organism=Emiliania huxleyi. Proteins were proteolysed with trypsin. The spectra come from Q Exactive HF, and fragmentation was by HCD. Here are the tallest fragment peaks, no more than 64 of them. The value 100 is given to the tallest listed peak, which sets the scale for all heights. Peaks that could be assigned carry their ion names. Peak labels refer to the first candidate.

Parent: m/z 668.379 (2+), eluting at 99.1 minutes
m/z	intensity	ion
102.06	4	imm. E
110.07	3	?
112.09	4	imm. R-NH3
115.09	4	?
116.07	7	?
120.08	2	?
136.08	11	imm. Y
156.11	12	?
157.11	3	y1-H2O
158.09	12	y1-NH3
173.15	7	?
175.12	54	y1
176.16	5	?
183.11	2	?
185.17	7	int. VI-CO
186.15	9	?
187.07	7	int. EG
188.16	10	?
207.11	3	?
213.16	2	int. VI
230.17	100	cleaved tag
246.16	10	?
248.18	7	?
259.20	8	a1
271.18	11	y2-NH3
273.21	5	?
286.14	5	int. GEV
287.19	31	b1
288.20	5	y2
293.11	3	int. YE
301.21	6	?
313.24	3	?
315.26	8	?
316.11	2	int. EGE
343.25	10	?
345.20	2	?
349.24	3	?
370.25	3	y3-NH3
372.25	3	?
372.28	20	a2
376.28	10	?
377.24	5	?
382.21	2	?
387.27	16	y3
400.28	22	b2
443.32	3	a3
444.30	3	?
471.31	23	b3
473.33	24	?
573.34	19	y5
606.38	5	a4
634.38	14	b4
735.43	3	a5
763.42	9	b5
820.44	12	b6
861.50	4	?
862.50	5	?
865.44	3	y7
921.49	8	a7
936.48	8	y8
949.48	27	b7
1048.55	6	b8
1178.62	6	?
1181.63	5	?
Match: [+229.1629]-GIAYEGEVIR (confidence 99%)
Modifications: a TMT 6/10/11-plex tag on the N-terminus
Monoisotopic mass: 1334.7397 Da
Explained intensity: 72%
Bond coverage: 9 of 9
Protein: Large ribosomal subunit protein uL6c (rpl6, Q4G353)
Location: 163-172
Species: Emiliania huxleyi
Observed mass: 1334.743 Da